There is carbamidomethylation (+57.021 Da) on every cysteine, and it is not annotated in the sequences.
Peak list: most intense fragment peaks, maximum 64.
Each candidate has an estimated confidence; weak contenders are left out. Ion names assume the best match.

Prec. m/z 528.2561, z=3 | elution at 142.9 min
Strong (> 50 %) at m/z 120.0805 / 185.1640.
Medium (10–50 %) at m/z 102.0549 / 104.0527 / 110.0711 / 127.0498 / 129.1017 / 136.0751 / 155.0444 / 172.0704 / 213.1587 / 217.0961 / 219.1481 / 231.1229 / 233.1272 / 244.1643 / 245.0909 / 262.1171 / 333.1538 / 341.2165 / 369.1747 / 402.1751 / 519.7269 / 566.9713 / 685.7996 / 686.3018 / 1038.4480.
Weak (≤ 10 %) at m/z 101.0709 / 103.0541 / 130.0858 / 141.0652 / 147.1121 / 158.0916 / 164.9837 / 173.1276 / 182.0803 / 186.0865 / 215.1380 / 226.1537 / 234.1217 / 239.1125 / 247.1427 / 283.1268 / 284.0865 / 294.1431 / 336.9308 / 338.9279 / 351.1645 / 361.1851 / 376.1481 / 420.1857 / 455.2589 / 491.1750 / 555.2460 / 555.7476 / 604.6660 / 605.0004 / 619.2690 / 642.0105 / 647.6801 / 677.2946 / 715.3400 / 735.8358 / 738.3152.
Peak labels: 182.0803 is y1; 283.1268 is y2; 420.1857 is y3; 1038.4480 is y8; 519.7269 is y8^2; 555.2460 is y9^2; 685.7996 is y11^2; 213.1587 is b2; 402.1751 is y3-H2O; 185.1640 is a2; 333.1538 is int(FNA); 361.1851 is int(VFN); 376.1481 is int(PYD); 491.1750 is int(PYDD); 619.2690 is int(PYDDK); 110.0711 is imm H; 120.0805 is imm F; 136.0751 is imm Y; 555.7476 is y9^2 iso1; 686.3018 is y11^2 iso1
Putative peptide: IVFNAPYDDKHTY
Posterior probability: 85%
Calculated monoisotopic mass: 1581.7464 Da; Mass error: +0.1 ppm; Intensity explained: 43%; Cleavages seen: 6 of 12; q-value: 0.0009; Specificity: one end was not made by the enzyme; Order not fixed by the main ion series: I1-V2, F3-N4, P6-K10

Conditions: The sample derives from Brugia malayi. The sample: material: whole worms; time: adult male; treatment: PNGase F deglycosylation in 18O water; extract: total tryptic peptides (no enrichment). Enzymatic digestion was performed using trypsin. MS/MS acquired on Q Exactive.